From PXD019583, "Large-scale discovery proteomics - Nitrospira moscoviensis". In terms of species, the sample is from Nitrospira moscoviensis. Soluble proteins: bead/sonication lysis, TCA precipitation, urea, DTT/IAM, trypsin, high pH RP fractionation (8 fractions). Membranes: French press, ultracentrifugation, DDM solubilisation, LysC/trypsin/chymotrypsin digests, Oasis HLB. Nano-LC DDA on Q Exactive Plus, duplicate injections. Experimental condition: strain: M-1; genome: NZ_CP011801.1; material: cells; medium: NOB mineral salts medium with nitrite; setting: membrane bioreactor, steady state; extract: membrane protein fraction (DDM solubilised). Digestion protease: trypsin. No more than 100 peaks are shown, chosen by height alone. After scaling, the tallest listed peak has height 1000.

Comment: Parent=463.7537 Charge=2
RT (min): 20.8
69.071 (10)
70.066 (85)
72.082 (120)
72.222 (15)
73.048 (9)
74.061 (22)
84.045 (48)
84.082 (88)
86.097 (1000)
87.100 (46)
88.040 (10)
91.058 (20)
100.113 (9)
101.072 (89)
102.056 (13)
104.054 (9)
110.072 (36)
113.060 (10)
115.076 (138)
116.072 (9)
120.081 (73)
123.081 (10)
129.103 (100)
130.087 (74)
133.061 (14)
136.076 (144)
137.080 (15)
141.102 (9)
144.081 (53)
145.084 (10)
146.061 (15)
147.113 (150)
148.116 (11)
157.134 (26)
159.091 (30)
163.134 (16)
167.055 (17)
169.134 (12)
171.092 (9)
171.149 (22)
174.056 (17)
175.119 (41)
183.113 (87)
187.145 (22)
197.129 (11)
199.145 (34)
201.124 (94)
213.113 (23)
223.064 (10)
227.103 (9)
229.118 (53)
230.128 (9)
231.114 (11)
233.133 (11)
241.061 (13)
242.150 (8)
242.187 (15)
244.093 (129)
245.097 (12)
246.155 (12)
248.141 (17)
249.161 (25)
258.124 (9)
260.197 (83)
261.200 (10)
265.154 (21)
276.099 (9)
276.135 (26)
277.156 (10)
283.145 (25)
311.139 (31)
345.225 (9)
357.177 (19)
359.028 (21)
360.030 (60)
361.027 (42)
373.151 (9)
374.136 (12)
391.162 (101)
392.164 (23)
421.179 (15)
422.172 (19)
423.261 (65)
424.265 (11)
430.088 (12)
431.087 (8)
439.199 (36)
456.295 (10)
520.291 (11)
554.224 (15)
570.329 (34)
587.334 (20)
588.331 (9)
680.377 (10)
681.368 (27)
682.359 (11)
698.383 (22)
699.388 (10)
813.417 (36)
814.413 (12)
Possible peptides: {"LDQFYLK": "very strong"}
Modified residues: none | Monoisotopic mass: 925.4909 Da | Mass error: +2.1 ppm | Matched intensity: 66% | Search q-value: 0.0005 | Protein match: OmpA-like domain-containing protein (NITMOv2_0169, A0A0K2G6X2) | Position in protein: 74-80 | Species: Nitrospira moscoviensis | Observed mass: 925.493 Da | Stretches of unproven order: none
Fragment ions: 147.113 = y1, 260.197 = y2, 423.261 = y3, 570.329 = y4, 698.383 = y5, 813.417 = y6, 229.118 = b2, 357.177 = b3, 129.103 = y1-18, 130.087 = y1-17, 242.187 = y2-18, 277.156 = y4-17^2+, 681.368 = y5-17, 201.124 = a2, 244.093 = internal DQ, 248.141 = internal QF-28, 276.135 = internal QF, 283.145 = internal FY-28, 311.139 = internal FY, 391.162 = internal DQF, 439.199 = internal QFY, 554.224 = internal DQFY, 84.045 = Imm-Q-17, 84.082 = Imm-K-17, 86.097 = Imm-L/I, 88.040 = Imm-D, 101.072 = Imm-Q, 120.081 = Imm-F, 136.076 = Imm-Y, 87.100 = Imm-L/I isotope, 137.080 = Imm-Y isotope, 148.116 = y1 isotope, 245.097 = internal DQ isotope, 261.200 = y2 isotope, 392.164 = internal DQF isotope, 424.265 = y3 isotope, 699.388 = y5 isotope, 814.413 = y6 isotope